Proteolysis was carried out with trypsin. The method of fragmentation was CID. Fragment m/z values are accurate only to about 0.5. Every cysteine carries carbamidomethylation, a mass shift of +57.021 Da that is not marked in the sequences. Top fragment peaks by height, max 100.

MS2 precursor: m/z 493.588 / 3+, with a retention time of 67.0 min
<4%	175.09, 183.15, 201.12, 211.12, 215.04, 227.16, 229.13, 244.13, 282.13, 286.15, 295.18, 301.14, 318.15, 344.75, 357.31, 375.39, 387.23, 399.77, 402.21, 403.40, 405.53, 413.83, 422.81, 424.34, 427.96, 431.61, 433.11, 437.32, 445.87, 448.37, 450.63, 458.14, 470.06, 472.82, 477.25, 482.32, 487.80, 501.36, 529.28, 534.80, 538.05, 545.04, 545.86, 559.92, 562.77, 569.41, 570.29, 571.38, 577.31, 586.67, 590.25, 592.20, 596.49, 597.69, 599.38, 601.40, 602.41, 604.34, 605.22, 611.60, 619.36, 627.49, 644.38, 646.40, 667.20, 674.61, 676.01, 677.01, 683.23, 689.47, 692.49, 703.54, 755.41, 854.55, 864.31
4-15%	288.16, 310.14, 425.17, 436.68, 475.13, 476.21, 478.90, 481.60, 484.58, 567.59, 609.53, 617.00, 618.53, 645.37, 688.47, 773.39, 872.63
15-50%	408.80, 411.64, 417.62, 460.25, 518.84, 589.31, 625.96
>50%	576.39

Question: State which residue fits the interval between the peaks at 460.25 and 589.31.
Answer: gap=129.06; residue=glutamate (E); residue mass=129.04

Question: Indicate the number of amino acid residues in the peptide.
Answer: 13 residues long.

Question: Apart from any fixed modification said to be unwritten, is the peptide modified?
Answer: No, there is none to report.

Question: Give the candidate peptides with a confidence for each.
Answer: EVVDGYKVEGDLR [99%]

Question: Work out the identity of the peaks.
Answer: 288.16: y2, 460.25: y4, 589.31: y5, 688.47: y6, 344.75: y6(2+), 408.80: y7(2+), 518.84: y9(2+), 576.39: y10(2+), 625.96: y11(2+), 417.62: y11(3+), 229.13: b2, 617.00: y11-H2O(2+), 411.64: y11-H2O(3+), 211.12: b2-H2O, 310.14: b3-H2O, 425.17: b4-H2O, 645.37: b6-H2O, 201.12: a2, 481.60: y8-H2O(2+) or y8-NH3(2+), 590.25: y5 M+1, 646.40: b6-H2O M+1, 689.47: y6 M+1

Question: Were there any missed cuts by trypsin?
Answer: No cut occurred after K7, so the count is 1.

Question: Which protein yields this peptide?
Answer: Small ribosomal subunit protein uS13 (rpsM, A6QJ68), residues 58 to 70.